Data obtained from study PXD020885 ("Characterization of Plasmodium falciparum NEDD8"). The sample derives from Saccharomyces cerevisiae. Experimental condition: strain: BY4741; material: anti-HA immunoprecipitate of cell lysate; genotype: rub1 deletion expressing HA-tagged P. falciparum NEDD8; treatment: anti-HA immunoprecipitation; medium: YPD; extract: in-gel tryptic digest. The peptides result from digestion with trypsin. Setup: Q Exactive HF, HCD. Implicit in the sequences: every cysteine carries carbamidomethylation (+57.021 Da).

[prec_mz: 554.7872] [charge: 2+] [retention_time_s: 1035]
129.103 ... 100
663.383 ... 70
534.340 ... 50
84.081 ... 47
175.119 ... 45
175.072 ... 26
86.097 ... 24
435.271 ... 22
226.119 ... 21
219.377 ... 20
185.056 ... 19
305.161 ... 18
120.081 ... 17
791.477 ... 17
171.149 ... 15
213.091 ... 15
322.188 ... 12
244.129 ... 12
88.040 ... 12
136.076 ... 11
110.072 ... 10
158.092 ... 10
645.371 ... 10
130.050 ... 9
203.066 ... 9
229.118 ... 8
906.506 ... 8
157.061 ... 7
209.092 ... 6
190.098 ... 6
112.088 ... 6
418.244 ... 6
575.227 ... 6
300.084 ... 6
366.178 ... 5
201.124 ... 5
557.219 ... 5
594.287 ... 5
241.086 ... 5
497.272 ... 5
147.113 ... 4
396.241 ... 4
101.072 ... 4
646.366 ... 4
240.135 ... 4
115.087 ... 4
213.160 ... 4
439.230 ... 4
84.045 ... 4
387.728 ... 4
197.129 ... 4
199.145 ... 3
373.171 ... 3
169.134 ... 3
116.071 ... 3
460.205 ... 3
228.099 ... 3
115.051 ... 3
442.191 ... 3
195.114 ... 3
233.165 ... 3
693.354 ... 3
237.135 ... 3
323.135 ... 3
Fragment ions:
175.119  y1 +R
322.188  y2 +F
435.271  y3 +L
534.340  y4 +V
663.383  y5 +E
791.477  y6 +K
396.241  y6++
906.506  y7 +D
497.272  y8++ +S
203.066  b2 +DS
575.227  b5 +DKE
158.092  y1-NH3
305.161  y2-NH3
418.244  y3-NH3
645.371  y5-H2O
387.728  y6-NH3++
185.056  b2-H2O
300.084  b3-H2O
557.219  b5-H2O
88.040  a1
175.072  a2
201.124  internal EV-CO
213.160  internal VL
229.118  internal EV
244.129  internal DK
373.171  internal DKE
460.205  internal SDKE
84.045  immonium E-H2O
84.081  immonium K-NH3
86.097  immonium L/I
112.088  immonium R-NH3
120.081  immonium F
First choice: DSDKEVLFR [confident, 99%]
Calculated mass: 1107.5560 Da; Explained intensity: 63%; Bond coverage: 8 of 8; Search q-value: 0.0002; Precursor neutral mass: 1107.560 Da; Order taken from the database: none